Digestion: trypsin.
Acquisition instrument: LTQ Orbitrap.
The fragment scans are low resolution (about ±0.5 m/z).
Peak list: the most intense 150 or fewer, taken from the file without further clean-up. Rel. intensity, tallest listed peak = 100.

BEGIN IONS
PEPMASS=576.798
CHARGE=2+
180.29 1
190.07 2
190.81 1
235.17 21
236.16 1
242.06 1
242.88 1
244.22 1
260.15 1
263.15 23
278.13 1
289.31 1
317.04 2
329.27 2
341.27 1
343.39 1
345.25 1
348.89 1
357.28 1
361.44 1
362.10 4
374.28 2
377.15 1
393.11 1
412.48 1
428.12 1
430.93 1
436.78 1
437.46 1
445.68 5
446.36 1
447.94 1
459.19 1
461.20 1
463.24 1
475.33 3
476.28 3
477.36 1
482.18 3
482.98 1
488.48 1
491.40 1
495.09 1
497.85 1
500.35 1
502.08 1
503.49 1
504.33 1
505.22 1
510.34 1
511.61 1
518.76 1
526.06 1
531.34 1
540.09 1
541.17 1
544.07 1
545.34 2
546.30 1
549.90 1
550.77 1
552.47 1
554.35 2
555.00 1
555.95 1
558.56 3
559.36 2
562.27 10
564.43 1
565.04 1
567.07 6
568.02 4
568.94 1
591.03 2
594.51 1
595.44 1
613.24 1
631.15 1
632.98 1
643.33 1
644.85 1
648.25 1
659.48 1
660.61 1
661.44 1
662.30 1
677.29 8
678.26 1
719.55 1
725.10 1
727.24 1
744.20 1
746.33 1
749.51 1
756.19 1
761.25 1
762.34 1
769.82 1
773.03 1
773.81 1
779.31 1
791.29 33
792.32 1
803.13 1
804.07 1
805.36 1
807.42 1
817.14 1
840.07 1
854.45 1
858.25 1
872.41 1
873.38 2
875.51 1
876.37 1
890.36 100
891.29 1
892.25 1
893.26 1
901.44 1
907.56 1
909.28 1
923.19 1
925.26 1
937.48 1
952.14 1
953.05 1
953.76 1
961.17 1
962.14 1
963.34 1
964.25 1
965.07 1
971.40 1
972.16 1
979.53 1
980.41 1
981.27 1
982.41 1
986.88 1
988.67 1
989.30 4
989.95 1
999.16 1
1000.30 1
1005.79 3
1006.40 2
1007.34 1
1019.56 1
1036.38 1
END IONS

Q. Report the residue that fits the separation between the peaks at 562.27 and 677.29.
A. Observed difference: 115.02. Matching residue: aspartate (D). Residue mass: 115.03.

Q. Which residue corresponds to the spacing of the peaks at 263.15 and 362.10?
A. Peak-to-peak difference 98.95; matches valine (V), residue mass 99.07.

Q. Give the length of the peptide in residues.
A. Number of residues: 10.

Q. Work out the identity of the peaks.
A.
ion	m/z
y8	890.36
y7	791.29
b2	263.15
a2	235.17
y5	562.27
y6	677.29
y8^2	445.68
b3	362.10
y4	475.33
y8-NH3	873.38
y3	374.28
y8+i	891.29
y7+i	792.32

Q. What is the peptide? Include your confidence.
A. YVVNDSTNIK, firm, 99%

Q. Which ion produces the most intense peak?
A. The ion y8 accounts for m/z 890.36: the last 8 residues (VNDSTNIK), charge 1+.

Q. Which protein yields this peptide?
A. Elongation factor Ts, mitochondrial (EFTS, Q6ZJS7), residues 326 to 335 (not unique: other genes encoding it, 1).

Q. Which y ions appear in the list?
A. y3, y4, y5, y6, y7 and y8.

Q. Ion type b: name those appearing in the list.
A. b2 and b3.